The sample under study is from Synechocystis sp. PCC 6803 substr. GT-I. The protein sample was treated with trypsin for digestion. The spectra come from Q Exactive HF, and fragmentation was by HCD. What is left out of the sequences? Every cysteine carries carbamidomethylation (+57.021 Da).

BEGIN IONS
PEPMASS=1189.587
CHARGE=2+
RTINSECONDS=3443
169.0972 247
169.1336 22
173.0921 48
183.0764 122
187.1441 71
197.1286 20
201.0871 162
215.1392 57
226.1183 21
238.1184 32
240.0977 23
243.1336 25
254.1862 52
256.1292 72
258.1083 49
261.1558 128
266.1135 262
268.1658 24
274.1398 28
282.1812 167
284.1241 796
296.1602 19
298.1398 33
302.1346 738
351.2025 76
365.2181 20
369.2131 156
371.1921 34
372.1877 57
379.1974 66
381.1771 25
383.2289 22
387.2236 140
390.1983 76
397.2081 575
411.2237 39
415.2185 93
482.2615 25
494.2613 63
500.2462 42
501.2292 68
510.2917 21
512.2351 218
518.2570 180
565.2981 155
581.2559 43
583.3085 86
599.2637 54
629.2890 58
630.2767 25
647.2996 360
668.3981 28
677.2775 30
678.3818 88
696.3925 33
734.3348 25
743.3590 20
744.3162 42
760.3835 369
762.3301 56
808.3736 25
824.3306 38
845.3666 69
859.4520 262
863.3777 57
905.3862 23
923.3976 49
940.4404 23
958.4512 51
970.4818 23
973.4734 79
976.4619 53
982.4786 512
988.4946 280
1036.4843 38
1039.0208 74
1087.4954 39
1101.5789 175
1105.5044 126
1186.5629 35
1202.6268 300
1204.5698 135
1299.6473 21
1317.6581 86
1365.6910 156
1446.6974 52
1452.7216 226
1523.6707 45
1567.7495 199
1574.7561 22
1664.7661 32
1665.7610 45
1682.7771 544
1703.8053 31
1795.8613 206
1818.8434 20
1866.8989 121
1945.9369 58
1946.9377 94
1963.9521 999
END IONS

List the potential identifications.
EATLPAIDDSYTLEVIEQENK (prob. 99%)

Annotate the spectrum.
169.10 internal PA
173.09 a2
183.08 b2-H2O
187.14 internal TL-CO
197.13 internal TL-H2O
201.09 b2
215.14 internal TL
240.10 internal EQ-H2O
243.13 internal LE
258.11 internal EQ
261.16 y2
274.14 a3
282.18 internal LPA
284.12 b3-H2O
302.13 b3
371.19 internal IEQ
372.19 y3-H2O
383.23 internal ATLP
387.22 a4
390.20 y3
397.21 b4-H2O
415.22 b4
494.26 b5-H2O
500.25 y4-H2O
501.23 y4-NH3
512.24 internal PAIDD
518.26 y4
565.30 b6-H2O
583.31 b6
599.26 internal PAIDDS
629.29 y5-H2O
630.28 y5-NH3
647.30 y5
668.40 a7
678.38 b7-H2O
696.39 b7
743.36 y6-NH3
760.38 y6
859.45 y7
970.48 y8-H2O
973.47 y17-H2O²⁺
982.48 y17²⁺
988.49 y8
1039.02 y18²⁺
1101.58 y9
1202.63 y10
1365.69 y11
1452.72 y12
1567.75 y13
1664.77 y14-H2O
1665.76 y14-NH3
1682.78 y14
1795.86 y15
1866.90 y16
1945.94 y17-H2O
1946.94 y17-NH3
1963.95 y17

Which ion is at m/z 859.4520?
The peak at m/z 859.4520 comes from y7, that is, the last 7 residues (VIEQENK), charge 1+.

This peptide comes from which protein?
Slr1852 protein (slr1852, P73603), residues 41 to 61.